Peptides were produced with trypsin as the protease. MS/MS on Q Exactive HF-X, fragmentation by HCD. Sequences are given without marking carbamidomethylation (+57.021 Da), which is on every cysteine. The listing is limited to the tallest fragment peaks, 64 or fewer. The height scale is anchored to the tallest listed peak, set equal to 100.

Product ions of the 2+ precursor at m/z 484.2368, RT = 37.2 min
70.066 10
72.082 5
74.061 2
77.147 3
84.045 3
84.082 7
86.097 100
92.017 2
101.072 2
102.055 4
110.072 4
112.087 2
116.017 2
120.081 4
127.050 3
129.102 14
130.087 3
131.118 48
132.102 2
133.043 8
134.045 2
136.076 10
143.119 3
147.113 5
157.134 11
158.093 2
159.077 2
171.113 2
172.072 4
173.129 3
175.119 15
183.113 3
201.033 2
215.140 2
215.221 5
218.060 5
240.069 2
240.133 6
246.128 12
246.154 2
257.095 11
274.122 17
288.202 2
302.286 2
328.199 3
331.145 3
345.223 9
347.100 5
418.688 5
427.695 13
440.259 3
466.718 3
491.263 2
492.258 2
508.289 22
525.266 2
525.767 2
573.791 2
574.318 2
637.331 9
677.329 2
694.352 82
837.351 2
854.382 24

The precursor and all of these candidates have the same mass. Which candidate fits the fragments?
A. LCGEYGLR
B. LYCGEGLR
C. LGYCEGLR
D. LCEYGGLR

Answer: A, LCGEYGLR. Ion types: b and y; matched: 10 for A, 5 for B, 6 for C and 7 for D.

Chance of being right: 0.99
Annotated peaks: 84.05 -> imm E-H2O, 86.10 -> imm L/I, 102.06 -> imm E, 112.09 -> imm R-NH3, 133.04 -> imm C(cam), 134.05 -> imm C(cam) M+1, 136.08 -> imm Y, 143.12 -> internal-GL-CO, 158.09 -> y1-NH3, 171.11 -> internal-GL, 175.12 -> y1, 218.06 -> internal-CG, 246.13 -> a2, 274.12 -> b2, 288.20 -> y2, 328.20 -> y3-NH3, 331.15 -> b3, 345.22 -> y3, 347.10 -> internal-CGE, 418.69 -> y7-H2O++, 427.70 -> y7++, 491.26 -> y4-NH3, 508.29 -> y4, 637.33 -> y5, 677.33 -> y6-NH3, 694.35 -> y6, 837.35 -> y7-NH3, 854.38 -> y7